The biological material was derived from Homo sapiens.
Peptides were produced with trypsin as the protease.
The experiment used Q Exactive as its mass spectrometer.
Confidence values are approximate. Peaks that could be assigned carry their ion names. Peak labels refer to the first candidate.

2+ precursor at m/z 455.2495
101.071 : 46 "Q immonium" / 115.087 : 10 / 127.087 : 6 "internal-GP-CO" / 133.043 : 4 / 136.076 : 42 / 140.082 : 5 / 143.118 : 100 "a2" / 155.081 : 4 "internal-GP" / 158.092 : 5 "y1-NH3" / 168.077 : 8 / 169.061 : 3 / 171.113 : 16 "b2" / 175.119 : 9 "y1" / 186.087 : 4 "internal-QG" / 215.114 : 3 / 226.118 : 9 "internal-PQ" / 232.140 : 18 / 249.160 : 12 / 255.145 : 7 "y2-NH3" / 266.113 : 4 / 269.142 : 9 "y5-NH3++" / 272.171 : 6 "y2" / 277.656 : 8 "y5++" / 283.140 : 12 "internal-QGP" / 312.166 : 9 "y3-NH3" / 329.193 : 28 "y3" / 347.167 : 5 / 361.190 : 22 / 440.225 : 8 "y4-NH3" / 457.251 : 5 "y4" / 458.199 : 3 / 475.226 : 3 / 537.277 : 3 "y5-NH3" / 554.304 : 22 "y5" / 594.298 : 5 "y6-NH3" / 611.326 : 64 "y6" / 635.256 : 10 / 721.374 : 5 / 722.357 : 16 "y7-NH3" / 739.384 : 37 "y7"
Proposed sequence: GIQGPQGPR [almost certain]
Monoisotopic mass: 908.4828 Da | Mass error: +1.8 ppm | Share of listed intensity explained: 74% | Bond coverage: 7 of 8 | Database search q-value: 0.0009 | From protein: Collagen alpha-1(II) chain (COL2A1, P02458) | Location: 1107-1115 | Organism: Homo sapiens